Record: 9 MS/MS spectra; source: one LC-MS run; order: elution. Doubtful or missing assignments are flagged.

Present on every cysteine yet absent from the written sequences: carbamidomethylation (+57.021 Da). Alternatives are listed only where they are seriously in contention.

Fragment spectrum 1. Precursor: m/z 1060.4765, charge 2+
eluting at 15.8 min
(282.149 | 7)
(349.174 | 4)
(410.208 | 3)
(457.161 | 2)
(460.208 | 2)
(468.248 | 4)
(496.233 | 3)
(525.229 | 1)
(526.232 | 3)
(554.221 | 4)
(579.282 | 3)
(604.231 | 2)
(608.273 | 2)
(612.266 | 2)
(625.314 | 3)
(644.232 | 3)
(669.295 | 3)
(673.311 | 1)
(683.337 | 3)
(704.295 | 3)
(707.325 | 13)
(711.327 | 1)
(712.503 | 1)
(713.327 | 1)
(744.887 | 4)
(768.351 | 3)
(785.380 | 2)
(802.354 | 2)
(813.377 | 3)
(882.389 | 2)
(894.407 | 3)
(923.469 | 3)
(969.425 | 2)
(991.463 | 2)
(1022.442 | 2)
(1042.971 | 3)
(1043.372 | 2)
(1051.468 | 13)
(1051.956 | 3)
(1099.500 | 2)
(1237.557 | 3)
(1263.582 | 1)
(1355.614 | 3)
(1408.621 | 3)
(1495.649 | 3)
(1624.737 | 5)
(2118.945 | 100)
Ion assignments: 768.351 y(8) | 882.389 y(9) | 969.425 y(10) | 468.248 b(4) | 1051.468 precursor-H2O^2+ | 1051.956 precursor-NH3^2+
Top candidate: QPLQ[+0.9840]PACPGGGSSNSSSSTGSR (confidence 20%) / QPLQPACPGGGSSNSSSSTGSR isolated at M+1 (confidence 20%) / Q[+0.9840]PLQPACPGGGSSNSSSSTGSR (confidence 15%) / something unlisted (confidence 45%)

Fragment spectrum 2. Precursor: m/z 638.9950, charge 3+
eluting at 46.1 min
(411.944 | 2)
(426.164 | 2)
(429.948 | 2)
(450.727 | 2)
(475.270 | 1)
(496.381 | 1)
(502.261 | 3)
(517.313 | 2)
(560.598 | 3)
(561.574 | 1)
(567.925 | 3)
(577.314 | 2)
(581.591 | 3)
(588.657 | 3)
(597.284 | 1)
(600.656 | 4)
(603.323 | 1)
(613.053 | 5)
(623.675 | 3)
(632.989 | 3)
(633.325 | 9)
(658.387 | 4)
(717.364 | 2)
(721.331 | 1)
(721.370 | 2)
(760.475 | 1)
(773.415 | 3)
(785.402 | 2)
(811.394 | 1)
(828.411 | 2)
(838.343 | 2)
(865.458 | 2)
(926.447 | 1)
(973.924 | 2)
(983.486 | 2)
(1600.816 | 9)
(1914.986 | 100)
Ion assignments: 658.387 y(6) | 773.415 y(7) | 1600.816 y(14) | 600.656 y(16)^3+ | 785.402 b(7) | 450.727 b(8)^2+ | 721.370 b(13)^2+ | 632.989 precursor-H2O^3+ | 633.325 precursor-NH3^3+ | 1914.986 precursor
Top candidate: DAKNKLN[+0.9840]DLEDALQQAK (confidence 40%) / DAKN[+0.9840]KLNDLEDALQQAK (confidence 40%) / something unlisted (confidence 20%)
Protein: Keratin, type II cytoskeletal 1 (KRT1, P04264)

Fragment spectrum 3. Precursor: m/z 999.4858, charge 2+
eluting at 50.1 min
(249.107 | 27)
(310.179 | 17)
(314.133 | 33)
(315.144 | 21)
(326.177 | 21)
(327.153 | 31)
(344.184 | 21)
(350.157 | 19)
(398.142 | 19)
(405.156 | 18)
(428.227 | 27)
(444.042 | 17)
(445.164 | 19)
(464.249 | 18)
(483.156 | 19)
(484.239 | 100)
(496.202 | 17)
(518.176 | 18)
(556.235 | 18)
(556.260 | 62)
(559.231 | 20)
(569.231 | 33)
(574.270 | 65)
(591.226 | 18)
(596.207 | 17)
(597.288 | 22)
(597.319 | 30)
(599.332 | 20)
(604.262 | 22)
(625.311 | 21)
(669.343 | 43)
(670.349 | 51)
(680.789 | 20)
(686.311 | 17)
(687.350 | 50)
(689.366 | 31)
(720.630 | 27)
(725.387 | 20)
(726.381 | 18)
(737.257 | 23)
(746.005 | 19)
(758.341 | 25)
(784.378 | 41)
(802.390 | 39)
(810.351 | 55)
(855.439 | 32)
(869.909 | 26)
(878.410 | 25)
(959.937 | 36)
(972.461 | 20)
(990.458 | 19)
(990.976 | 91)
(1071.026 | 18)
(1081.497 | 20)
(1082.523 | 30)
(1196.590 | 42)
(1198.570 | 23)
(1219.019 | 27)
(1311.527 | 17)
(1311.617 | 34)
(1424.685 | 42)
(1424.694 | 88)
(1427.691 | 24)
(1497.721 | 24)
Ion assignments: 310.179 y(2) | 484.239 y(4) | 597.319 y(5) | 725.387 y(6) | 1082.523 y(9) | 1196.590 y(10) | 1311.617 y(11) | 1424.694 y(12) | 878.410 y(15)^2+ | 344.184 b(3) | 574.270 b(5) | 687.350 b(6) | 802.390 b(7) | 869.909 y(15)-NH3^2+ | 326.177 b(3)-H2O | 556.260 b(5)-H2O | 669.343 b(6)-H2O | 784.378 b(7)-H2O | 1497.721 b(13)-NH3 | 990.458 precursor-H2O^2+ | 990.976 precursor-NH3^2+
Top candidate: ELTTEIDNN[+0.9840]IEQISSYK (confidence 70%) / ELTTEIDN[+0.9840]NIEQISSYK (confidence 15%) / ELTTEIDNNIEQ[+0.9840]ISSYK (confidence 10%)
Protein: Keratin, type I cytoskeletal 10 (KRT10, P13645)

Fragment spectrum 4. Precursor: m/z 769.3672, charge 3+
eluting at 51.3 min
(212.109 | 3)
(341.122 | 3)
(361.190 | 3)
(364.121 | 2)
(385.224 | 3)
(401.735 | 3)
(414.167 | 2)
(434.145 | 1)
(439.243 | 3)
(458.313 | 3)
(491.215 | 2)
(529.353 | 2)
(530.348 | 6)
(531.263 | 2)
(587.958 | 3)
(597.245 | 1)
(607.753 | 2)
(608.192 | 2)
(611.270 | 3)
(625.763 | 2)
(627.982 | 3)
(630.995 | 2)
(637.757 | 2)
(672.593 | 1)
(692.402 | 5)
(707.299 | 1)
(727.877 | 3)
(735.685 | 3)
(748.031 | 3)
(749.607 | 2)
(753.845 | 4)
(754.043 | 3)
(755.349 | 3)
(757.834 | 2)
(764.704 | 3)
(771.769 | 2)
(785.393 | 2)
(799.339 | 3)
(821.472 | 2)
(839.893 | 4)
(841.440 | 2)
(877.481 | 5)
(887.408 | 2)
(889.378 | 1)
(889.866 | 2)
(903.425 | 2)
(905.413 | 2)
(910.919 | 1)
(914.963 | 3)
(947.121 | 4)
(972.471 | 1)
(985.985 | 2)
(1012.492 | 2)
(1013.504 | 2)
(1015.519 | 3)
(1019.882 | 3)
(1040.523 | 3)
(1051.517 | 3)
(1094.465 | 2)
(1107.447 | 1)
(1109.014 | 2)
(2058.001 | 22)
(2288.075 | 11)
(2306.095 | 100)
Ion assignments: 458.313 y(4) | 529.353 y(5) | 692.402 y(6) | 877.481 y(8) | 439.243 y(8)^2+ | 841.440 y(14)^2+ | 914.963 y(15)^2+ | 2058.001 y(17) | 735.685 y(18)^3+ | 364.121 b(3) | 889.378 b(14)^2+ | 608.192 b(5)-NH3 | 799.339 b(13)-NH3^2+ | 748.031 precursor-CH4SO^3+ | 2306.095 precursor
Top candidate: TM[+15.9949]N[+0.9840]NFLDREQYGQYALAVR (confidence 60%) / TM[+15.9949]NN[+0.9840]FLDREQYGQYALAVR (confidence 20%) / something unlisted (confidence 20%)

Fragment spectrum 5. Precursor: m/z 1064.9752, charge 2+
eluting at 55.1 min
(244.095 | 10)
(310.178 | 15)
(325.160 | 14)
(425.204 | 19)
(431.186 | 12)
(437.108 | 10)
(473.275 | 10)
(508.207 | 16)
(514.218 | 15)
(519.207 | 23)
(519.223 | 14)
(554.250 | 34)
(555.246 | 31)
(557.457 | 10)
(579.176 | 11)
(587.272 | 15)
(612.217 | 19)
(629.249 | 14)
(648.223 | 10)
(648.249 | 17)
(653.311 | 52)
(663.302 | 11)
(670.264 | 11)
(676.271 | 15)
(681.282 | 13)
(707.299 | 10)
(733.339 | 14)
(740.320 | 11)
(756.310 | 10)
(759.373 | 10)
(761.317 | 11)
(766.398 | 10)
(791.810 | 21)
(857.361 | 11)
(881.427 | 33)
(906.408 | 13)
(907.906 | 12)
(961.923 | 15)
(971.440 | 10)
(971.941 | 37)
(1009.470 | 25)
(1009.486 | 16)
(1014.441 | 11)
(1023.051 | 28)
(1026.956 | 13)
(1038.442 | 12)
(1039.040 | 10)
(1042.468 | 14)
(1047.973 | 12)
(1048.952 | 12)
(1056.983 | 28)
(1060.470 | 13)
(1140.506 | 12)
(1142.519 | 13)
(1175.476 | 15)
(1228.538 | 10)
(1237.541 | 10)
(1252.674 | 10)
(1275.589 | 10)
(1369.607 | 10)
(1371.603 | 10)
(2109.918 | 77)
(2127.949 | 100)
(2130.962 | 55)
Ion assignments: 310.178 y(2) | 425.204 y(3) | 554.250 y(4) | 653.311 y(5) | 766.398 y(6) | 881.427 y(7) | 1009.486 y(8) | 1140.506 y(9) | 1369.607 y(11) | 1014.441 y(17)^2+ | 431.186 b(4) | 1237.541 y(10)-NH3 | 733.339 y(12)-NH3^2+ | 961.923 y(16)-H2O^2+ | 629.249 b(6)-H2O | 857.361 b(8)-H2O
Top candidate: TSQNSELN[+0.9840]NMQDLVEDYK (confidence 70%) / TSQNSELNN[+0.9840]MQDLVEDYK (confidence 10%) / TSQN[+0.9840]SELNNMQDLVEDYK (confidence 10%)
Protein: Keratin, type II cytoskeletal 2 epidermal (KRT2, P35908)

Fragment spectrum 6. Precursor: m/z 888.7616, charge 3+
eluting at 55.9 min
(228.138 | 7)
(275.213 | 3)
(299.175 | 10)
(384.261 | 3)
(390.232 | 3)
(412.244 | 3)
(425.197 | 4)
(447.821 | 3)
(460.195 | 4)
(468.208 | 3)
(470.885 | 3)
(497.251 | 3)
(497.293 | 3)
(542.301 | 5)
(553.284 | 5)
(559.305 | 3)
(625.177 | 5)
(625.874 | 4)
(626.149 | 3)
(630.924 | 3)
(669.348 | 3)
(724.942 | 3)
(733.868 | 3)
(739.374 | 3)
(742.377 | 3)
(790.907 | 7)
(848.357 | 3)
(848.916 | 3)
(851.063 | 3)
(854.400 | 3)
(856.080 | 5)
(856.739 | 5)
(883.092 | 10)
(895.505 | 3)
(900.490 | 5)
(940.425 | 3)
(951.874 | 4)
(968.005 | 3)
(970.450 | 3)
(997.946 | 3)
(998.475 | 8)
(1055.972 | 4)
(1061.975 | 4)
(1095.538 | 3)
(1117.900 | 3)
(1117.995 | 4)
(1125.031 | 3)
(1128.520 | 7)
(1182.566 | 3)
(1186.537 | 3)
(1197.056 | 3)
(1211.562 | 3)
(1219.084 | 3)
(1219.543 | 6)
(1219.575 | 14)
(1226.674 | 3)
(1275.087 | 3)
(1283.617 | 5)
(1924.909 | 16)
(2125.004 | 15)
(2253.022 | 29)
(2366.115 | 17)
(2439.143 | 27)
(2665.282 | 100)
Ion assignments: 275.213 y(2) | 390.232 y(3) | 739.374 y(5) | 854.400 y(6) | 1095.538 y(8) | 669.348 y(10)^2+ | 733.868 y(11)^2+ | 2253.022 y(18) | 2366.115 y(19) | 1219.084 y(20)^2+ | 228.138 b(2) | 299.175 b(3) | 970.450 b(9) | 1117.995 y(18)-H2O^2+ | 1186.537 b(20)-H2O^2+ | 883.092 precursor-NH3^3+
Top candidate: VQALEEANN[+0.9840]DLENKIQDWYDKK (confidence 60%) / VQALEEAN[+0.9840]NDLENKIQDWYDKK (confidence 35%)
Protein: Keratin, type I cytoskeletal 9 (KRT9, P35527)

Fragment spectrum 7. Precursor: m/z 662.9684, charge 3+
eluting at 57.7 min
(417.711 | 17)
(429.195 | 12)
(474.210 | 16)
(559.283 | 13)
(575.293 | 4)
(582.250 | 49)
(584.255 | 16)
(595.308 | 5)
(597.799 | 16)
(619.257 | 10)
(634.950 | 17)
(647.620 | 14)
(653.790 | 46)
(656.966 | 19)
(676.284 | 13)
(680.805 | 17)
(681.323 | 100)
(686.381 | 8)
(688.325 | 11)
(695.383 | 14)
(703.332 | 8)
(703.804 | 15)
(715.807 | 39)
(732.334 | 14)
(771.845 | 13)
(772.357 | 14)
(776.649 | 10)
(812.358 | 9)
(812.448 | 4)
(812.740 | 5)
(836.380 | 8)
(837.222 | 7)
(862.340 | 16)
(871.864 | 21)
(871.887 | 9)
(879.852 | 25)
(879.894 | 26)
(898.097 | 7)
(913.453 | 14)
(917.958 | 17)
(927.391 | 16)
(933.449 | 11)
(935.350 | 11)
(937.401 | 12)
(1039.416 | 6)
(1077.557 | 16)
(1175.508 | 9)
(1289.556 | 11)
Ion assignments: 582.250 y(4) | 681.323 y(5) | 812.358 y(6) | 927.391 y(7) | 771.845 y(12)^2+ | 836.380 y(13)^2+ | 879.894 y(14)^2+ | 937.401 y(15)^2+ | 686.381 b(6) | 1175.508 b(10) | 653.790 b(11)^2+ | 703.332 b(12)^2+ | 1289.556 b(11)-NH3 | 656.966 precursor-H2O^3+
Top candidate: LDSELKN[+0.9840]MQDMVEDYR (confidence 55%) / LDSELKNMQ[+0.9840]DMVEDYR (confidence 40%)
Protein: Keratin, type II cytoskeletal 1 (KRT1, P04264)

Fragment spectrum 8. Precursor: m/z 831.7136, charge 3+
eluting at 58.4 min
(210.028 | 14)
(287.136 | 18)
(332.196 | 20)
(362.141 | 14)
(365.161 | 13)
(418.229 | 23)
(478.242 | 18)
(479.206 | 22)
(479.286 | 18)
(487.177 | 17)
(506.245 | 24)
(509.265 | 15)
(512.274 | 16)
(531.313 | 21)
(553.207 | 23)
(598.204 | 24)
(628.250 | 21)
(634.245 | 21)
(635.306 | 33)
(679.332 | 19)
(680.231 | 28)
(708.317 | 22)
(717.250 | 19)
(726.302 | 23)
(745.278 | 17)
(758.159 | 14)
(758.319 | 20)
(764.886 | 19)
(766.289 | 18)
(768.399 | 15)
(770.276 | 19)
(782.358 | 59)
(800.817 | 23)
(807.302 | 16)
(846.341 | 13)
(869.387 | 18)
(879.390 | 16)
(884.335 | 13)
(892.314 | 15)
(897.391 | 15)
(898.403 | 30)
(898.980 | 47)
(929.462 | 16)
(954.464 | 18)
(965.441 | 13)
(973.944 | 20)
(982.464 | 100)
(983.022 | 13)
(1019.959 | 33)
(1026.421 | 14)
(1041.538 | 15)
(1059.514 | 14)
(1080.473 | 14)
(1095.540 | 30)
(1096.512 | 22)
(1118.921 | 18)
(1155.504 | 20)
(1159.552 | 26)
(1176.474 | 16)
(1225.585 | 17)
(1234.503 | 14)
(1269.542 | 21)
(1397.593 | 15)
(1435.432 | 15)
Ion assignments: 332.196 y(4) | 635.306 y(7) | 782.358 y(8) | 897.391 y(9) | 1026.421 y(10) | 879.390 y(9)-H2O | 1176.474 y(12)-H2O | 1234.503 y(13)-NH3 | 869.387 b(7)-H2O | 982.464 b(8)-H2O | 1095.540 b(9)-H2O | 1096.512 b(9)-NH3 | 1225.585 b(10)-NH3
Top candidate: EIETYHNLLEGGQ[-17.0265]EDFESSGAGK (confidence 20%) / EIETYHN[-17.0265]LLEGGQEDFESSGAGK (confidence 10%) / something unlisted (confidence 70%)

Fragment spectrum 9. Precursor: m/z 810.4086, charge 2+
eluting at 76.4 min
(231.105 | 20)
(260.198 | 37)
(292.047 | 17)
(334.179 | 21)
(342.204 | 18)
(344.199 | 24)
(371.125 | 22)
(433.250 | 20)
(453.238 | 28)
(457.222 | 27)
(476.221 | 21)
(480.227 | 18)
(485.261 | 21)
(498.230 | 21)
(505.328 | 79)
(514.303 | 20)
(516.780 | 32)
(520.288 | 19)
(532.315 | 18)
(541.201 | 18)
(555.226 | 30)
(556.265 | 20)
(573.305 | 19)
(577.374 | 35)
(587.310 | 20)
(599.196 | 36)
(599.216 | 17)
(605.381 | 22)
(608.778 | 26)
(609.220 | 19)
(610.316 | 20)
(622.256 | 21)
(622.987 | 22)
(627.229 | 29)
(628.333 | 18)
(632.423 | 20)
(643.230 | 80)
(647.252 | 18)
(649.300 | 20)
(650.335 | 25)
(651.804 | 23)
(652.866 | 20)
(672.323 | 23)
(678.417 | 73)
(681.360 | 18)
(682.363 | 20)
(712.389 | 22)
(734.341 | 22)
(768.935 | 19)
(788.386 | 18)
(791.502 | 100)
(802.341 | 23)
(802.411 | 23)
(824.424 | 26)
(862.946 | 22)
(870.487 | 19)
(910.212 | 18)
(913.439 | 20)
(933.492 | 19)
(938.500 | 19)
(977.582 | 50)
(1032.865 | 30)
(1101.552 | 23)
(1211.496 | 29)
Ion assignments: 260.198 y(2) | 577.374 y(5) | 678.417 y(6) | 791.502 y(7) | 977.582 y(8) | 681.360 y(12)^2+ | 643.230 b(7) | 371.125 b(4)-NH3 | 231.105 a(3)
Top candidate: GNSEGN[-17.0265]TWLTAFVLK (confidence 20%) / GN[-17.0265]SEGNTWLTAFVLK (confidence 15%) / something unlisted (confidence 65%)

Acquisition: Source organism: Chlamydomonas reinhardtii. The study asks how mitochondrial complex I, including the ferredoxin bridge and carbonic anhydrase domain, is assembled in Chlamydomonas reinhardtii, focusing on the assembly factor NDUFAF3. Mitochondria from a strain with C-terminally 3xFLAG-tagged NDUFAF3 were used for anti-FLAG immunoprecipitations, compared with wild-type mitochondria. Protein G immunoprecipitations with or without TYKY antibodies were also run, and interacting proteins were identified by mass spectrometry. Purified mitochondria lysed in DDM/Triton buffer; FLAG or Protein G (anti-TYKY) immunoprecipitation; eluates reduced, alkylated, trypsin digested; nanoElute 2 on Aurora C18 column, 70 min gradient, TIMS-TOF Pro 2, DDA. Sample details: material: purified mitochondria; extract: immunoprecipitation eluate. For digestion, trypsin was used. The measurements were made on Q Exactive.